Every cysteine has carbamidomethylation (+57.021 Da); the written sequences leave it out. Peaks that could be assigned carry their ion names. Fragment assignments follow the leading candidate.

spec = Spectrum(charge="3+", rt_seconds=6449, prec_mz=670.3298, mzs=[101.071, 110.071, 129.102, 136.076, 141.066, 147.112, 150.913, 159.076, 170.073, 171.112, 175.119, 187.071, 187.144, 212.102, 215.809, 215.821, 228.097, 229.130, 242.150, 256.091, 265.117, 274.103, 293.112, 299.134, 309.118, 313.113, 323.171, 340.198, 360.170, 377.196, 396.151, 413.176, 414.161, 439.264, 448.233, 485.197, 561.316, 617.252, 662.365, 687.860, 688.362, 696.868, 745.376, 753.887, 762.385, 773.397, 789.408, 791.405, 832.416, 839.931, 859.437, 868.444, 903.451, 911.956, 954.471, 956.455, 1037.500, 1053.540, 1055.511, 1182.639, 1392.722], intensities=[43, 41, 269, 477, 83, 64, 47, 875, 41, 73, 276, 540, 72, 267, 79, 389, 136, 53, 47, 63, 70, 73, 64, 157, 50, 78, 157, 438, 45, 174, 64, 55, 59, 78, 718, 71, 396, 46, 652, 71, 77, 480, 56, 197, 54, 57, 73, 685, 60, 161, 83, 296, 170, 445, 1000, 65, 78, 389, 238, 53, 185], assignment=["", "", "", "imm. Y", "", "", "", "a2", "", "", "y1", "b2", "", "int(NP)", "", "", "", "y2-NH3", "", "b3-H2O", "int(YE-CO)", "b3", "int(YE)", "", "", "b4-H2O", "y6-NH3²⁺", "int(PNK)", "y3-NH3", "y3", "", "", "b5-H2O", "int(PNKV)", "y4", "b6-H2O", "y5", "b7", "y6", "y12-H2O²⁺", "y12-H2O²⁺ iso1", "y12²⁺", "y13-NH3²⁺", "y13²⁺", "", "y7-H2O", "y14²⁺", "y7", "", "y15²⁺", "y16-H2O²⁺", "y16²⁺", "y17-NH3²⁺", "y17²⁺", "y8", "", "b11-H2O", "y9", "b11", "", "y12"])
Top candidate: DASGTANPNKVYETIAMAR (99%)
Chemical formula: C84H137N25O30S; Monoisotopic mass: 2007.9684 Da; Mass error: -0.4 ppm; Share of listed intensity explained: 84%; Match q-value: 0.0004; Neutral mass: 2007.968 Da

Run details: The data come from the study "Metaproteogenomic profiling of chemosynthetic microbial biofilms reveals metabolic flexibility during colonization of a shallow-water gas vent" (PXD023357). Sample conditions: organism: microbial mat metagenome (Epsilon- and Gammaproteobacteria); material: filamentous microbial biofilm; setting: shallow-water marine gas vent, about 3 m depth; extract: total protein, Laemmli buffer and urea, in-gel trypsin digest; method: label-free nanoLC-MS/MS, C18, Q Exactive HF, data-dependent acquisition. Proteins were cut into peptides with trypsin.